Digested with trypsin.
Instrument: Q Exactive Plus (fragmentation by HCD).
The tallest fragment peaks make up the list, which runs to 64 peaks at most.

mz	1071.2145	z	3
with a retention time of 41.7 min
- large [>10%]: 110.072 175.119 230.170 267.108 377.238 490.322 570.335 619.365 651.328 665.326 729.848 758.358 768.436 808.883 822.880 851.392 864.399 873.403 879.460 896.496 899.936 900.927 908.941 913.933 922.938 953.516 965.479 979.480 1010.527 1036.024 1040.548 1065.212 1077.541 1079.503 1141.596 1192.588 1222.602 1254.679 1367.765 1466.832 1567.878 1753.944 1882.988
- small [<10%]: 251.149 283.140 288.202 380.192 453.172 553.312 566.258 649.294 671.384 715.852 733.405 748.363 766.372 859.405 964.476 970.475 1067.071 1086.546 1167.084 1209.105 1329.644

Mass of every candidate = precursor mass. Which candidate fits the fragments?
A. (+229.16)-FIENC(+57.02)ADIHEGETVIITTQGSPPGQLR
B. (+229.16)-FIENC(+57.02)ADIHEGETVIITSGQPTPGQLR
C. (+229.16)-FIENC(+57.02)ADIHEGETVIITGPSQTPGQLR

Option: B; peptide: (+229.16)-FIENC(+57.02)ADIHEGETVIITSGQPTPGQLR. Totals of matched b and y ions: 30 for A, 35 for B and 31 for C.

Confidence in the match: 99%
Matched peaks:
y1	175.119
y2	288.202
y5	570.335
y6	671.384
y7	768.436
y8	896.496
y9	953.516
y10	1040.548
y11	1141.596
y12	1254.679
y13	1367.765
y14	1466.832
y15	1567.878
y17	1753.944
y18	1882.988
y19(2+)	1010.527
y20(2+)	1067.071
b1	377.238
b2	490.322
b3	619.365
b4	733.405
b6	964.476
b7	1079.503
b8	1192.588
b9	1329.644
b9(2+)	665.326
b10(2+)	729.848
b11(2+)	758.358
b12(2+)	822.880
b13(2+)	873.403
b14(2+)	922.938
b15(2+)	979.480
b16(2+)	1036.024
b17(2+)	1086.546
b20(2+)	1222.602
y5-NH3	553.312
b13-H2O(2+)	864.399
b14-H2O(2+)	913.933
b15-H2O(2+)	970.475
b17-H2O(2+)	1077.541
precursor-H2O(3+)	1065.212
internal IH	251.149
internal HE	267.108
internal GQP	283.140
internal IHE	380.192
internal HEGE	453.172
H immonium	110.072
tag ion	230.170